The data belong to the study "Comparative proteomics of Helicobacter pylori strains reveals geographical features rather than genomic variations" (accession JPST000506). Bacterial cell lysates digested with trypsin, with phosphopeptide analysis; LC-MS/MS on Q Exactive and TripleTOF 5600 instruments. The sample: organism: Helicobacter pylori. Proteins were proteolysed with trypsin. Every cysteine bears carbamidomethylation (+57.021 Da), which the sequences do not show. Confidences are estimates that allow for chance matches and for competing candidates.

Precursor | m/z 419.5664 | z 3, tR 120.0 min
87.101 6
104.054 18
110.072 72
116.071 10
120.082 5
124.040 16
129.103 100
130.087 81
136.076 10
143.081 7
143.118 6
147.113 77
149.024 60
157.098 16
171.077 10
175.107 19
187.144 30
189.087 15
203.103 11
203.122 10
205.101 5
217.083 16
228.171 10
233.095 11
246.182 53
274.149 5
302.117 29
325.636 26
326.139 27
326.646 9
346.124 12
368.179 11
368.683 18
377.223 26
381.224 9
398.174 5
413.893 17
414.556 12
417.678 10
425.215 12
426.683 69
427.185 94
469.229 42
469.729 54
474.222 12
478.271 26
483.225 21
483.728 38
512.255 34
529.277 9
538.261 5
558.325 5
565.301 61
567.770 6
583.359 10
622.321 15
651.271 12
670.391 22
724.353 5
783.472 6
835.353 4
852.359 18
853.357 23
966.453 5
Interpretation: KTDELSSHLVK
Chance of being right: 0.99
Modified residues: none; Molecular formula: C54H93N15O19; Theoretical neutral mass: 1255.6772 Da; Mass error: +0.1 ppm; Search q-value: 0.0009; Stretches of unproven order: K1-E4, S7-L9
Fragment annotation: 129.10 -> y1-H2O, 130.09 -> y1-NH3, 147.11 -> y1, 110.07 -> imm(H), 246.18 -> y2, 670.39 -> y6, 413.89 -> prec-NH3 3+, 346.12 -> internal TDE, 425.22 -> internal LSSH, 474.22 -> b4, 583.36 -> y5, 228.17 -> y2-H2O, 783.47 -> y7